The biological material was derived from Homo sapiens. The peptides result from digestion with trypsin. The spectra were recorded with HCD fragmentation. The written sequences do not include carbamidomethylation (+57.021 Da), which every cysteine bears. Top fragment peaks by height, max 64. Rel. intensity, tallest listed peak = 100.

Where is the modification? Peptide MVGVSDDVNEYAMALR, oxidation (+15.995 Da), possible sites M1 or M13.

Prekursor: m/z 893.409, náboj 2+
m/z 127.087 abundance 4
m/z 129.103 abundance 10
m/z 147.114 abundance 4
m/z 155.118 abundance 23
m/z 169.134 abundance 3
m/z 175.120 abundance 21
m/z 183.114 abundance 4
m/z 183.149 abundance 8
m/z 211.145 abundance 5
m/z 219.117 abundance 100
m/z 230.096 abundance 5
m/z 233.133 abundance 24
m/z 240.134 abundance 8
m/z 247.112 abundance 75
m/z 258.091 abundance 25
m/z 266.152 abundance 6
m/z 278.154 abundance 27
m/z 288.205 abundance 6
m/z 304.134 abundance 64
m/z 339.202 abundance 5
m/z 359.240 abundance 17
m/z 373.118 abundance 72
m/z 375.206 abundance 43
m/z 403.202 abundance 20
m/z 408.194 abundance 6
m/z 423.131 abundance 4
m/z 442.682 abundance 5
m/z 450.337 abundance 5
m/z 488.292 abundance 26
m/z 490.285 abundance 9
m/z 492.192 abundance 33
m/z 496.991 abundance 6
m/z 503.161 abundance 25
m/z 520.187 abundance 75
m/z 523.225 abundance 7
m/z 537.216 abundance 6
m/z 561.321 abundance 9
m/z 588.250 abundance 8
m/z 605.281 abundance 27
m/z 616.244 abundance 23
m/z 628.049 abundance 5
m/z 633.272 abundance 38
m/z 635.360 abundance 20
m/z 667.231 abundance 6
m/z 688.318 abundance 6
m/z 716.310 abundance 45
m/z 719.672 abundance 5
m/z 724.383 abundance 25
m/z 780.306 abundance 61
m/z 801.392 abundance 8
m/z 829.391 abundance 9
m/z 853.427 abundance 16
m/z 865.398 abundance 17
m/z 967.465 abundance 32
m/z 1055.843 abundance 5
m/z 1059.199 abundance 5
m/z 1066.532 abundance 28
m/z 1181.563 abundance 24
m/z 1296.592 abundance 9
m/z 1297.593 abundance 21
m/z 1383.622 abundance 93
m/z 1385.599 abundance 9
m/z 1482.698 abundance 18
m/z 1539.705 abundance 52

Ion evidence (b2 at 247.112, b3 at 304.134 and y12 at 1383.622) fits M1, not M13. So it is M1: M[Oxidation]VGVSDDVNEYAMALR.

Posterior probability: 99%
Labelled peaks: 175.120 = y1 | 183.114 = b2-CH4SO | 219.117 = a2 | 240.134 = b3-CH4SO | 247.112 = b2 | 288.205 = y2 | 304.134 = b3 | 339.202 = b4-CH4SO | 359.240 = y3 | 375.206 = a4 | 403.202 = b4 | 490.285 = y4 | 561.321 = y5 | 724.383 = y6 | 853.427 = y7 | 967.465 = y8 | 1066.532 = y9 | 1181.563 = y10 | 1296.592 = y11 | 1383.622 = y12 | 1482.698 = y13 | 1539.705 = y14